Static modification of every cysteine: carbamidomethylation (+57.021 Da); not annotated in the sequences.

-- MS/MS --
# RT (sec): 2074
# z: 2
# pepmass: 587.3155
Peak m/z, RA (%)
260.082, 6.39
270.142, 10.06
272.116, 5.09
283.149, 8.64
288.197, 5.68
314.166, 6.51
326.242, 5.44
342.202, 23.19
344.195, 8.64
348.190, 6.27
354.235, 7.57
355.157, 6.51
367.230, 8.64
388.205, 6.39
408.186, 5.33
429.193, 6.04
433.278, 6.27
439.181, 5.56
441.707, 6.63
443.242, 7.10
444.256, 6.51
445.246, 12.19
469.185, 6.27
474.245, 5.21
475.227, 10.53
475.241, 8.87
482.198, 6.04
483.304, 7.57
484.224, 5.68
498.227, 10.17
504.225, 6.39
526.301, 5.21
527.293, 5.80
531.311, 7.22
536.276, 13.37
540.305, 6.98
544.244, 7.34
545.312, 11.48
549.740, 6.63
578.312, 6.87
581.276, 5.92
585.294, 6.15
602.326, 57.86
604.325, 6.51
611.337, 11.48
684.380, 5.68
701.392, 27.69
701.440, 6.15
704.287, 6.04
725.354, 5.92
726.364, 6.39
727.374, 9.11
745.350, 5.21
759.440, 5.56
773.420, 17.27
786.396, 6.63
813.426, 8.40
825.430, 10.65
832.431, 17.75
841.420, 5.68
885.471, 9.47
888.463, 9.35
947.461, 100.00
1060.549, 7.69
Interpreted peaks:
y(4)	545.312
y(5)	602.326
y(6)	701.392
y(7)	832.431
y(8)	947.461
y(9)	1060.549
b(3)	342.202
y(4)-H2O	527.293
y(5)-NH3	585.294
parent-H2O^2	578.312
Best candidate: LIDMVGEQLR
Certainty: 0.99
Alternatives: n/a
Mass error: -5.0 ppm | Matched intensity: 40% | Cleavages seen: 6 of 9 | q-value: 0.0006 | Protein: DUF2336 domain-containing protein (CCNA_02408, A0A0H3CC06) | Species: Caulobacter vibrioides | Measured neutral mass: 1172.616 Da

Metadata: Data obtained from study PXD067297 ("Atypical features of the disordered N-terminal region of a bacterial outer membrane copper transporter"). Material from Caulobacter vibrioides NA1000 was analysed. The sample: strain: NA1000; medium: PYE. Protease: trypsin. Recorded on timsTOF Pro.